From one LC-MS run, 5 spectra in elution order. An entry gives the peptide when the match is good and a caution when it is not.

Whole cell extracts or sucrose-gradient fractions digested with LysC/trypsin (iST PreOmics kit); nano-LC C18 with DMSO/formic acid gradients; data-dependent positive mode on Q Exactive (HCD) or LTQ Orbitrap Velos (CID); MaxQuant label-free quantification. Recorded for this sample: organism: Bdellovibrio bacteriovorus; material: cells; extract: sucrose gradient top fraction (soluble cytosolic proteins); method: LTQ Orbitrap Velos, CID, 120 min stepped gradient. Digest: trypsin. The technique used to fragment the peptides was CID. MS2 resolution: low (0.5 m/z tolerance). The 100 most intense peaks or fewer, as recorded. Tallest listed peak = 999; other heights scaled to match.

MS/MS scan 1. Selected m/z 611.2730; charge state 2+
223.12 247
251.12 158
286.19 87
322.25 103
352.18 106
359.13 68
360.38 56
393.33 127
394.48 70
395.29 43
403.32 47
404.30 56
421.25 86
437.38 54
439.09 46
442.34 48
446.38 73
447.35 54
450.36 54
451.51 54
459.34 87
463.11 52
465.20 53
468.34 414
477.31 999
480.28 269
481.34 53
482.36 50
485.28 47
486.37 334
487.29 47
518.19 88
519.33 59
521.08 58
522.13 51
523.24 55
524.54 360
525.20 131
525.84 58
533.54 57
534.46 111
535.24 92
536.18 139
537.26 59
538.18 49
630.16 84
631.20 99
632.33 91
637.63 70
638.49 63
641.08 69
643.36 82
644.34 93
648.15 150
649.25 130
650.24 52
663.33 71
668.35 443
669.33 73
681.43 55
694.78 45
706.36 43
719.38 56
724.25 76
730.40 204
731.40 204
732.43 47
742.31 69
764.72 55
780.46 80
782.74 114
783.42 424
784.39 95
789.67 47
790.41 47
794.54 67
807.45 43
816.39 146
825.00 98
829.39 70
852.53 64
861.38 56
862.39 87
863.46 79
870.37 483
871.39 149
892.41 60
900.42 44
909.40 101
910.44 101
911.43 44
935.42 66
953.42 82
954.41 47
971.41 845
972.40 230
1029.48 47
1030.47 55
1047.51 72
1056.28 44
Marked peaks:
m/z 322.25: y2
m/z 393.33: y3
m/z 480.28: y4
m/z 668.35: y6
m/z 783.42: y7
m/z 870.37: y8
m/z 971.41: y9
m/z 486.37: y9 2+
m/z 251.12: b2
m/z 352.18: b3
m/z 742.31: b7
m/z 829.39: b8
m/z 900.42: b9
m/z 1047.51: b10
m/z 953.42: y9-H2O
m/z 477.31: y9-H2O 2+
m/z 421.25: b4-H2O
m/z 536.18: b5-H2O
m/z 724.25: b7-H2O
m/z 1029.48: b10-H2O
m/z 223.12: a2
m/z 481.34: y4 13C
m/z 537.26: b5-H2O 13C
m/z 669.33: y6 13C
m/z 784.39: y7 13C
m/z 871.39: y8 13C
m/z 972.40: y9 13C
Possible peptides:
1) SYTSDSTSAFR - 0.99

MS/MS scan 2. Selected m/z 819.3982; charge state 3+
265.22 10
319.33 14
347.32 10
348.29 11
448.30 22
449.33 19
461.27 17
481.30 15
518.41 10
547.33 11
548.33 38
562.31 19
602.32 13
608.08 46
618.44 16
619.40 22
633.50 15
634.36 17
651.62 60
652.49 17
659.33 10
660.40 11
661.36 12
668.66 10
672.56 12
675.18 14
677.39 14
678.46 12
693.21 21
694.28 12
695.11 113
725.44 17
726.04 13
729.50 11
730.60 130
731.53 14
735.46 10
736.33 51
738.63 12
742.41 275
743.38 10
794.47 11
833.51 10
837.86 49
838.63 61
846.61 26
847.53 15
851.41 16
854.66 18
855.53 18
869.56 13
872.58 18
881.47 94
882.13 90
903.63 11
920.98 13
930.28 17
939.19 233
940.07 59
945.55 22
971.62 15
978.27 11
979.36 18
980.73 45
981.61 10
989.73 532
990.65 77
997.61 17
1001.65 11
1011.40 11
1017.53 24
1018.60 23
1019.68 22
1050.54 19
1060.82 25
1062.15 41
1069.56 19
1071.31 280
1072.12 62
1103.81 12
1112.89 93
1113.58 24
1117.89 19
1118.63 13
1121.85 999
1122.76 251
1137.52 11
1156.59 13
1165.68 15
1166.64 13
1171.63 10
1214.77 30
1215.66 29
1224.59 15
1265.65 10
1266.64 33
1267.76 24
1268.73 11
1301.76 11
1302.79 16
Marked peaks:
m/z 548.33: y6
m/z 846.61: y8
m/z 945.55: y9
m/z 1214.77: y12
m/z 608.08: y12 2+
m/z 651.62: y13 2+
m/z 695.11: y14 2+
m/z 730.60: y15 2+
m/z 837.86: y18 2+
m/z 881.47: y19 2+
m/z 939.19: y20 2+
m/z 989.73: y21 2+
m/z 1071.31: y22 2+
m/z 1121.85: y23 2+
m/z 1062.15: y22-H2O 2+
m/z 1112.89: y23-H2O 2+
m/z 1060.82: b22-H2O 2+
m/z 847.53: y8 13C
Possible peptides:
1) TITYTDSSGAASSPTAVK[Carbamidomethyl]LGGDDGK - 0.85
2) anything else - 0.15

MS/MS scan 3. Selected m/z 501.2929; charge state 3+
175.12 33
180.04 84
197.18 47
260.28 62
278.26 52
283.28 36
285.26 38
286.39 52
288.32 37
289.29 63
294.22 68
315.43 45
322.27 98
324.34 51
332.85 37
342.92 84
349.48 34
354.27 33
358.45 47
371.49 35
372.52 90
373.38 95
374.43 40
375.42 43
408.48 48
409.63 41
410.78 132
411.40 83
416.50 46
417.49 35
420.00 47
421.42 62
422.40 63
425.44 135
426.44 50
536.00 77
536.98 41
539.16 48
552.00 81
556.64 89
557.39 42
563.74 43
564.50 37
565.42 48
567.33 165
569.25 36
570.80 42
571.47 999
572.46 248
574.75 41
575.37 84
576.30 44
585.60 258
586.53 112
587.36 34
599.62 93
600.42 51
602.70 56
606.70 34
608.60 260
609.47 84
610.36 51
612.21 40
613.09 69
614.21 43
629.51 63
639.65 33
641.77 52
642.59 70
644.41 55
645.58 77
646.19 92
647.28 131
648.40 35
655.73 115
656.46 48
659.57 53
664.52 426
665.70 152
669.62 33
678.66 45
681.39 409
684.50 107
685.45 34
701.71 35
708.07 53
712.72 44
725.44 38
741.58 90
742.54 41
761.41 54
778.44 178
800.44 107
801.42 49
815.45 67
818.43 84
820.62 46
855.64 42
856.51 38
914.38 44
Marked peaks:
m/z 260.28: y2
m/z 373.38: y3
m/z 571.47: y5
m/z 684.50: y6
m/z 342.92: y6 2+
m/z 741.58: y7
m/z 855.64: y8
m/z 664.52: y12 2+
m/z 175.12: b2
m/z 647.28: b6
m/z 761.41: b7
m/z 818.43: b8
m/z 800.44: b8-H2O
m/z 572.46: y5 13C
m/z 648.40: b6 13C
m/z 685.45: y6 13C
m/z 742.54: y7 13C
Possible peptides:
1) SSDK[Carbamidomethyl]TANGIVVLIK - 0.70
2) anything else - 0.30

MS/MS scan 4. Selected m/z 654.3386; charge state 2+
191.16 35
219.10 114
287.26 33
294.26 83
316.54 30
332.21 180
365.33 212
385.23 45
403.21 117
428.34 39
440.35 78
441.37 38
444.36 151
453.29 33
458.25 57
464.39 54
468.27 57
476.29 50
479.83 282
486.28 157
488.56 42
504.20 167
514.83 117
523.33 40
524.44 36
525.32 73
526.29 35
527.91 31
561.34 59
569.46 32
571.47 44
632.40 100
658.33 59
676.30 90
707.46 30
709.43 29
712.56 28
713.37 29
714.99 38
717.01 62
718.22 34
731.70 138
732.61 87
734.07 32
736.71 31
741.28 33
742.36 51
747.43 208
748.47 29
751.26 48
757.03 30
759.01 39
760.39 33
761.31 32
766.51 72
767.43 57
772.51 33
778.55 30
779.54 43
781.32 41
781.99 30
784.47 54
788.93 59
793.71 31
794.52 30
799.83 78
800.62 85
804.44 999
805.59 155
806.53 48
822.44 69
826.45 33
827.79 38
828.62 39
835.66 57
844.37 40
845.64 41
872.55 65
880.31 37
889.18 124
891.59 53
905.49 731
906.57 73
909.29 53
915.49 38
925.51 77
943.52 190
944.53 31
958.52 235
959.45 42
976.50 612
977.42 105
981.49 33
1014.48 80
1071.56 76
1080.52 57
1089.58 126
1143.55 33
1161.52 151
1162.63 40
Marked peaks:
m/z 294.26: y2
m/z 365.33: y3
m/z 464.39: y4
m/z 632.40: y6
m/z 747.43: y7
m/z 804.44: y8
m/z 905.49: y9
m/z 976.50: y10
m/z 1089.58: y11
m/z 219.10: b2
m/z 332.21: b3
m/z 403.21: b4
m/z 504.20: b5
m/z 561.34: b6
m/z 676.30: b7
m/z 844.37: b9
m/z 943.52: b10
m/z 1014.48: b11
m/z 1161.52: b12
m/z 444.36: y9-H2O 2+
m/z 958.52: y10-H2O
m/z 479.83: y10-H2O 2+
m/z 1071.56: y11-H2O
m/z 385.23: b4-H2O
m/z 486.28: b5-H2O
m/z 658.33: b7-H2O
m/z 826.45: b9-H2O
m/z 925.51: b10-H2O
m/z 1143.55: b12-H2O
m/z 191.16: a2
m/z 476.29: a5
m/z 915.49: a10
m/z 748.47: y7 13C
m/z 805.59: y8 13C
m/z 906.57: y9 13C
m/z 944.53: b10 13C
m/z 977.42: y10 13C
m/z 1162.63: b12 13C
Possible peptides:
1) SMIATGDPAVAFK - 0.99

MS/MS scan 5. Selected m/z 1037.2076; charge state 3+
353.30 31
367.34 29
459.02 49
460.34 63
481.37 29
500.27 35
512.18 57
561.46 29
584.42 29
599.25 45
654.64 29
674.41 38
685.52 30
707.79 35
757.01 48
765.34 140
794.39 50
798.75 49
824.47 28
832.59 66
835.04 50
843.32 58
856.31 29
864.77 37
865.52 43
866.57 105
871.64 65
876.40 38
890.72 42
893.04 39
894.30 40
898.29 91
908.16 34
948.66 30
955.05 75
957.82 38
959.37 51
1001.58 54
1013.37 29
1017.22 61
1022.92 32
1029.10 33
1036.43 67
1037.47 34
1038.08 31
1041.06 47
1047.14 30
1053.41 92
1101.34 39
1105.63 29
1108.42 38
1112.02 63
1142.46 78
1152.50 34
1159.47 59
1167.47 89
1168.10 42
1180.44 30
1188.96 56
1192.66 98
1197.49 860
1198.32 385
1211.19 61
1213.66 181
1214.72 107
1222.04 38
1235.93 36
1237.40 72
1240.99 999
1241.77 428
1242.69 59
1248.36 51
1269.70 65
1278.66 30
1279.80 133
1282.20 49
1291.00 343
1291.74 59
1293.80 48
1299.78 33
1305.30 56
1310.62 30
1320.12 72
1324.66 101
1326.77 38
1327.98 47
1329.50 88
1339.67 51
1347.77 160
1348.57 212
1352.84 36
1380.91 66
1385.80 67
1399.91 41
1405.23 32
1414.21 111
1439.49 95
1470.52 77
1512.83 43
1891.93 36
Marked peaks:
m/z 856.31: y7
m/z 1213.66: y10
m/z 1326.77: y11
m/z 1439.49: y12
m/z 835.04: y15 2+
m/z 1041.06: y19 2+
m/z 1105.63: y20 2+
m/z 1197.49: y22 2+
m/z 1240.99: y23 2+
m/z 1291.00: y24 2+
m/z 1348.57: y25 2+
m/z 1142.46: b11
m/z 1512.83: b15
m/z 757.01: b15 2+
m/z 1310.62: b13-H2O
m/z 1214.72: y10 13C
Possible peptides:
1) VALMDVSPSQ[Deamidated]LVSIAASLIPFLEHDDANR - 0.98